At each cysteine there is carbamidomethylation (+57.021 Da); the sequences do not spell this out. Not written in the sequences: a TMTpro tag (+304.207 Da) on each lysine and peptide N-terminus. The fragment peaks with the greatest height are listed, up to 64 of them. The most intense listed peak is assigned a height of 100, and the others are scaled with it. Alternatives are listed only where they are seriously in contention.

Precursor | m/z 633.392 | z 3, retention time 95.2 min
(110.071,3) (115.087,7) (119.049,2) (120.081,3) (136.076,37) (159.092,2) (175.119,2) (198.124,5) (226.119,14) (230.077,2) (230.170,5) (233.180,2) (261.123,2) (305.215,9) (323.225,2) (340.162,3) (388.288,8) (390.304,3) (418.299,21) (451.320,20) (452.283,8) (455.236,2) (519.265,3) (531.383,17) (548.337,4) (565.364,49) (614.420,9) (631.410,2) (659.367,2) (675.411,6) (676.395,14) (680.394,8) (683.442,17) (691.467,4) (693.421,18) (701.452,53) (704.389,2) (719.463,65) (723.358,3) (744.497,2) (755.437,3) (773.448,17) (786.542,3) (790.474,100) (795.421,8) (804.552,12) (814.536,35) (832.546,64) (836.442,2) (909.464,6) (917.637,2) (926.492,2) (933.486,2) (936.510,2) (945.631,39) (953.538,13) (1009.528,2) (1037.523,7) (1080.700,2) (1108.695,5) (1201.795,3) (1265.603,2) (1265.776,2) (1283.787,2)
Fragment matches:
136.076: imm Y
198.124: int PQ-CO
226.119: int PQ
261.123: int YP
305.215: whole tag
340.162: int PQN
390.304: a1
418.299: b1
451.320: y1
531.383: b2
548.337: y2-NH3
565.364: y2
614.420: b3-H2O
675.411: y3-H2O
676.395: y3-NH3
691.467: a4
693.421: y3
701.452: b4-H2O
719.463: b4
773.448: y4-NH3
790.474: y4
804.552: a5
814.536: b5-H2O
832.546: b5
917.637: a6
936.510: y5-NH3
945.631: b6
953.538: y5
1080.700: a7
1108.695: b7
Candidates: {"LITSIIYPQNK": "99%"}
Modified residues: only the fixed ones; Monoisotopic mass: 1897.1534 Da; Share of listed intensity explained: 83%; Bonds covered: 9 of 10; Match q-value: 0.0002; Protein match: Calpain-7 (Capn7, Q499T5); Measured neutral mass: 1897.154 Da; Stretches of unproven order: T3-S4

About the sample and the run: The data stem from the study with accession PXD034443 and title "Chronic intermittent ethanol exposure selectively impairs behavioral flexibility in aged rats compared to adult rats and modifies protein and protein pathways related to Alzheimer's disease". The sample comes from Rattus norvegicus. Experimental condition: material: hippocampus; time: young adult (8 weeks old at start); tmt mix: ethanol gavage and water gavage rats; fraction: 3. Proteolytic enzyme: trypsin. Data acquired on Q Exactive HF.